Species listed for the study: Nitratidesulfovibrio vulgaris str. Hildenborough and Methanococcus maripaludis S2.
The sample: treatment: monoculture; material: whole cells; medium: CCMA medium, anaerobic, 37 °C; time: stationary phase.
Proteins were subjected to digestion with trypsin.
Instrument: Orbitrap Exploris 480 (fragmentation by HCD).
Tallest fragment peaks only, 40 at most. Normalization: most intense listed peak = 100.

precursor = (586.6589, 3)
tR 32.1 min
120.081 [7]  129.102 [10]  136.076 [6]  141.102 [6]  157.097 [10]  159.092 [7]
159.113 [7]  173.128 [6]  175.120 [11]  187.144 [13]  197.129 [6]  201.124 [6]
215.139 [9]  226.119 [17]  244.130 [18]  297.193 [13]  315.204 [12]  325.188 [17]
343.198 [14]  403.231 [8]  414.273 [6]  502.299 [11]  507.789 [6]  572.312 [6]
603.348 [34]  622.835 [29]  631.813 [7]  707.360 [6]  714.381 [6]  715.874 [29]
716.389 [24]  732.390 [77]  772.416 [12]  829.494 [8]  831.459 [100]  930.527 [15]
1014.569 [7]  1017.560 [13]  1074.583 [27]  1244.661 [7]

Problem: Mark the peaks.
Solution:
ion	m/z
y1 +R	175.120
y7	829.494
y9 +NA	1014.569
y9 2+	507.789
y10 2+ +E	572.312
y11 +T	1244.661
y11 2+	622.835
y12 2+ +W	715.874
y13 2+ +L	772.416
b2 +LT	215.139
y12-NH3 2+	707.360
b2-H2O	197.129
a2	187.144
immonium W	159.092

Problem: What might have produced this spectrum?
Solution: LTLWTENAIEKINGR (prob. 99%)

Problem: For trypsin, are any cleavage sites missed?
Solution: Missed sites: 1, after K11.

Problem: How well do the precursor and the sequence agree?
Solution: Referenced to the computed m/z of 586.6563, the error is +4.4 ppm.

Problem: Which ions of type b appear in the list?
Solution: b2.

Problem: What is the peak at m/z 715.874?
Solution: For m/z 715.874, the assignment is y12 2+: the last 12 residues (WTENAIEKINGR), charge 2+.